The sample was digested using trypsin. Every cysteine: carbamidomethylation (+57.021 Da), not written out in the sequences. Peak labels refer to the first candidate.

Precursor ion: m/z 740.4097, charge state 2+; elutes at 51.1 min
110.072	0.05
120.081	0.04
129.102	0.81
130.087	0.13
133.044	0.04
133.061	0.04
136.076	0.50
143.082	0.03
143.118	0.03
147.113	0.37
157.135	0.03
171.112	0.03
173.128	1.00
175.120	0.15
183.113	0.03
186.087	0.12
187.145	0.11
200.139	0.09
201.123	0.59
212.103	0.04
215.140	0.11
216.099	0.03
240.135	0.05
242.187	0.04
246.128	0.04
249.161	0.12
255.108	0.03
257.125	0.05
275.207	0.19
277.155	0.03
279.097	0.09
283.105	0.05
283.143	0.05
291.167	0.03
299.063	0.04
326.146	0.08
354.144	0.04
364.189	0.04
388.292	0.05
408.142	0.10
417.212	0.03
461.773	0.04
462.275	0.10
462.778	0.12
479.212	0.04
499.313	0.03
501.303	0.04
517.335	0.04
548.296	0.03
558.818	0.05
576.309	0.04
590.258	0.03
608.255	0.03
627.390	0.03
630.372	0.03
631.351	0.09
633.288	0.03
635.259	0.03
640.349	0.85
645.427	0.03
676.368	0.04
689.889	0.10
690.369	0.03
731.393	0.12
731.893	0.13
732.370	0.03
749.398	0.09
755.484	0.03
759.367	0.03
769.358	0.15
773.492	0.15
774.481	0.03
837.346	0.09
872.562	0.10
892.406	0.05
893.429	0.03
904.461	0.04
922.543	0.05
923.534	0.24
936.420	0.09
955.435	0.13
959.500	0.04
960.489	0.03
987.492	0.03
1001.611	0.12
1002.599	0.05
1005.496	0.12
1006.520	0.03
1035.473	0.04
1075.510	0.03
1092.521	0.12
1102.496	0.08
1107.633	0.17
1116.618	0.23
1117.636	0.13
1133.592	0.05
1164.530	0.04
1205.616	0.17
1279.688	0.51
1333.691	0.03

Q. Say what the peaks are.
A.
y1 +K	147.113
y2 +K	275.207
y3 +I	388.292
y4 +E	517.335
y5 +K	645.427
y6 +Q	773.492
y7 +V	872.562
y8 +E	1001.611
y8++	501.303
y9 +D	1116.618
y9++	558.818
y10 +Y	1279.688
y10++	640.349
y11++ +V	689.889
b2 +TV	201.123
b3 +Y	364.189
b4 +D	479.212
b5 +E	608.255
b9	1092.521
b10 +I	1205.616
b11 +K	1333.691
y1-H2O	129.102
y1-NH3	130.087
y6-H2O	755.484
y10-H2O++	631.351
b2-H2O	183.113
b9-NH3	1075.510
a2	173.128
precursor-H2O++	731.393
precursor-NH3++	731.893
int(IK)	242.187
int(YD)	279.097
int(YDE)	408.142
imm Y	136.076

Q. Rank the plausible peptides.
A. TVYDEVQKEIKK
Assignment confidence: 99%
Runners-up: none found